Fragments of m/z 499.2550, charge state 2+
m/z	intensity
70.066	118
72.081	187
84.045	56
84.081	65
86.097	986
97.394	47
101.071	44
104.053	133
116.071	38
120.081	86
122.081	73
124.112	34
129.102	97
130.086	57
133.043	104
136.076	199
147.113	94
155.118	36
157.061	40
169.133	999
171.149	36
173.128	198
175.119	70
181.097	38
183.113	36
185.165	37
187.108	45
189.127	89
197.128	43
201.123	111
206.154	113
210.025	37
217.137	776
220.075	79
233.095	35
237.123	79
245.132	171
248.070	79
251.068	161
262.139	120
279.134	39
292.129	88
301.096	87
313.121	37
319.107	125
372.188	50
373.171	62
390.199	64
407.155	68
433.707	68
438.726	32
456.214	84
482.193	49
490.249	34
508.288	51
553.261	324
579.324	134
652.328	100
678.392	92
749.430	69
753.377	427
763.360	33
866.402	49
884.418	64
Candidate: LMTVYQDK (confidence 0.99)
Modifications: none
Calculated monoisotopic mass: 996.4950 Da
Share of listed intensity explained: 59%
Cleavages seen: 7 of 7
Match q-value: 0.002
Neutral mass: 996.495 Da
Peptide ends: one end was not made by the enzyme
Explained peaks: imm(L/I) = 86.097, a2 = 217.137, y6 = 753.377, y4 = 553.261, imm(Y) = 136.076, internal TV-CO = 173.128, imm(V) = 72.081, b2 = 245.132, imm(M) = 104.053, y2 = 262.139, internal TV = 201.123, y5 = 652.328, y1-H2O = 129.102, y1 = 147.113, internal YQ = 292.129, internal YQD = 407.155, y7-H2O++ = 433.707, imm(K-NH3) = 84.081, y3 = 390.199, y7 = 884.418, y3-NH3 = 373.171, y1-NH3 = 130.086, imm(Q-NH3) = 84.045, y3-H2O = 372.188, y7-H2O = 866.402, imm(Q) = 101.071, internal TV-H2O = 183.113, internal MT = 233.095, parent-H2O++ = 490.249

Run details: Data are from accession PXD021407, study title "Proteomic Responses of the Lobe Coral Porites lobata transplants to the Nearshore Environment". The specimen is from Porites lobata. Recorded for this sample: material: coral fragment; extract: host S9 post-mitochondrial protein fraction, tryptic digest. Peptides were generated by digestion with trypsin. Fragmentation was carried out by HCD, with Q Exactive as the instrument.